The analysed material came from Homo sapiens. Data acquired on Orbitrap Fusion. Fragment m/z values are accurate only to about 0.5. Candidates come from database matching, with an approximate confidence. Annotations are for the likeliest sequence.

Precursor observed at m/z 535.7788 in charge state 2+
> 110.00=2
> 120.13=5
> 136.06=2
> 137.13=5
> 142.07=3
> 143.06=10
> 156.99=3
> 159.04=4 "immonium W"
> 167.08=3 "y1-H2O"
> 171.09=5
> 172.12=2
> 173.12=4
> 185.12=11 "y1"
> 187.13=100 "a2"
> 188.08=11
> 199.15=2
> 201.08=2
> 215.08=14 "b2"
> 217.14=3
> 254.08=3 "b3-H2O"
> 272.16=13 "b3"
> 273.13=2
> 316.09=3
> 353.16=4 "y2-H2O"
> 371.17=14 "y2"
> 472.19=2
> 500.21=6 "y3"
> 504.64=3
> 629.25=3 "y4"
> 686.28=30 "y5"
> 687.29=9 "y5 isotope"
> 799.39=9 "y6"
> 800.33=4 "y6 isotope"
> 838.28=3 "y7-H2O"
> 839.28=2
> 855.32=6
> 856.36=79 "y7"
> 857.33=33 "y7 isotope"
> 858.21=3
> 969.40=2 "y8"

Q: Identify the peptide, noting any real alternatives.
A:
1) TLGLGEEWR[+10.0083] (0.99)

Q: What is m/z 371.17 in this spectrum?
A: The peak at m/z 371.17 is the ion y2, which here means the last 2 residues (WR), charge 1+.

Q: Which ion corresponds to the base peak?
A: The signal at m/z 187.13 corresponds to a2, namely the first 2 residues (TL), charge 1+, minus CO.